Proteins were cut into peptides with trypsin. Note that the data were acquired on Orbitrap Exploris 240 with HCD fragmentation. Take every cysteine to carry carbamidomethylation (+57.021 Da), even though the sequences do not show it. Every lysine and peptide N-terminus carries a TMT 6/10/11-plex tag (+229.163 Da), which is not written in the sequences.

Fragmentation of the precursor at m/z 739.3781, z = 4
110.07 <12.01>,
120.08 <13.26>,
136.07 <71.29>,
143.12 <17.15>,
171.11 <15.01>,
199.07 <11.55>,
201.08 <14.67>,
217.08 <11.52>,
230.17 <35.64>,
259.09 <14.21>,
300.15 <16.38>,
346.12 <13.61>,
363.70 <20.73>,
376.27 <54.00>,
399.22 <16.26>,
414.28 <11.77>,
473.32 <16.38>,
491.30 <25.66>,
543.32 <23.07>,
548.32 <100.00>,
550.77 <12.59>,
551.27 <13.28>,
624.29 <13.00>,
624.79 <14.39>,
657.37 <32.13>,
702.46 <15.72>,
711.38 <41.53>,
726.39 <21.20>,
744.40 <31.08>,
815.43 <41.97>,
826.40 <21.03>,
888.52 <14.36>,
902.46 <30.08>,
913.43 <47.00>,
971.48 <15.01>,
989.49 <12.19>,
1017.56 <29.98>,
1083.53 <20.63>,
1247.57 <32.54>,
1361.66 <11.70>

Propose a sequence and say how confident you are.
LAENSASSEELLVAEVGISDYGDK, 99%

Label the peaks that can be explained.
376.27: y1 | 491.30: y2 | 548.32: y3 | 711.38: y4 | 826.40: y5 | 913.43: y6 | 1083.53: y8 | 414.28: b2 | 543.32: b3 | 657.37: b4 | 744.40: b5 | 815.43: b6 | 902.46: b7 | 989.49: b8 | 1247.57: b10 | 726.39: b5-H2O | 971.48: b8-H2O | 143.12: internal-VA-CO | 171.11: internal-VA | 199.07: internal-SE-H2O | 201.08: internal-AE | 217.08: internal-SE | 259.09: internal-EE | 300.15: internal-VAE | 346.12: internal-SEE | 399.22: internal-VAEV | 136.07: imm. Y | 230.17: intact tag